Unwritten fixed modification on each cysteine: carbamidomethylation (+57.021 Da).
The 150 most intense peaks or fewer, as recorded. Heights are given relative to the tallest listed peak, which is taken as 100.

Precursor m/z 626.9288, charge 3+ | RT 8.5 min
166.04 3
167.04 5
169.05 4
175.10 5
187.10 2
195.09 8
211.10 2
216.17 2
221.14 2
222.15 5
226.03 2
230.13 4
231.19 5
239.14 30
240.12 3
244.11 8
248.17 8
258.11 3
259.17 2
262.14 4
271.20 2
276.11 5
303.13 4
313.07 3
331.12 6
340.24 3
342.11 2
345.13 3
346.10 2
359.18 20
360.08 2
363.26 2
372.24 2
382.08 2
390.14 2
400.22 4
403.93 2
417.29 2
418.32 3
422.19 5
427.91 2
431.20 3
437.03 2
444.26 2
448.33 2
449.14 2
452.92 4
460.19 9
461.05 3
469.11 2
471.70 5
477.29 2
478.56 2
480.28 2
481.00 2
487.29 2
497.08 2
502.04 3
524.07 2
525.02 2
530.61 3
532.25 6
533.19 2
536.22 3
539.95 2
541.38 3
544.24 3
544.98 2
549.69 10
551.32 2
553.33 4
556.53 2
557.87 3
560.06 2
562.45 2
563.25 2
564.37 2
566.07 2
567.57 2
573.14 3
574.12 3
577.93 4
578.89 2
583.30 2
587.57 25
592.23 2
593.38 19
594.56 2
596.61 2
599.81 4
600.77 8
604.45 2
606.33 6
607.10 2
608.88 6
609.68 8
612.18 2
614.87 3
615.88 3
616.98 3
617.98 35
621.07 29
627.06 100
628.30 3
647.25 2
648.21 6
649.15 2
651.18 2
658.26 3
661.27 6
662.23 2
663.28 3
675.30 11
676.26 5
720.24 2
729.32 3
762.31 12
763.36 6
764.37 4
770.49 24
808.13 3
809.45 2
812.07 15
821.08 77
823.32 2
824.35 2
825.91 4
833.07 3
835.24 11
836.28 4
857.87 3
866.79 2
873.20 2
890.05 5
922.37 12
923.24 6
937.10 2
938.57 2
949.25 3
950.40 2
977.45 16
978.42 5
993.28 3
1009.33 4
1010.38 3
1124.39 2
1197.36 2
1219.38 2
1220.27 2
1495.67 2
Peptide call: THTGERPYECPECDK
ID confidence: 99%
Modifications: only the fixed ones; Chemical formula: C76H115N23O29S2; Calculated monoisotopic mass: 1877.7672 Da; Error: -1.4 ppm; Matched intensity: 27%; Cleavages seen: 7 of 14; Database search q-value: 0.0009; Protein match: Zinc finger protein 771 (ZNF771, Q7L3S4); Position in protein: 112-126; Species: Homo sapiens; Precursor neutral mass: 1877.765 Da
Annotated peaks: 239.14 b2, 244.11 y2-H2O, 262.14 y2, 340.24 b3, 422.19 y3, 460.19 y7-H2O^2, 593.38 y14^3, 621.07 precursor-H2O^3, 648.21 y5, 649.15 y5 isotope, 770.49 y12^2, 812.07 y13-H2O^2, 821.08 y13^2, 1197.36 y9

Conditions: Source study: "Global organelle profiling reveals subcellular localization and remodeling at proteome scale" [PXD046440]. Organisms in this study: Homo sapiens and Human coronavirus OC43. Recorded for this sample: strain: HEK293; material: cells. Digestion enzyme: trypsin. Mass spectrometer: Orbitrap Fusion Lumos. Fragmentation method: HCD. Fragment masses are of low resolution, good to about 0.5 m/z.